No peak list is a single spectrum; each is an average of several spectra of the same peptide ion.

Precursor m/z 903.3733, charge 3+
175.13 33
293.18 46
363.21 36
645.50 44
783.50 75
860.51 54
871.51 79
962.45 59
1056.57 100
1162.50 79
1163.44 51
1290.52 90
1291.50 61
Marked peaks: 363.21 -> y3 | 783.50 -> y7 | 962.45 -> b8 | 1162.50 -> b10 | 1290.52 -> b11 | 1163.44 -> b10 iso1 | 1291.50 -> b11 iso1
Candidate: ADDAYHC(+57.02)EAEQYEAGQSGLYSSEK
Assignment confidence: 0.60

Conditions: Sample from Zea mays. Method used for fragmentation: HCD. The fragment scans are low resolution (about ±0.5 m/z).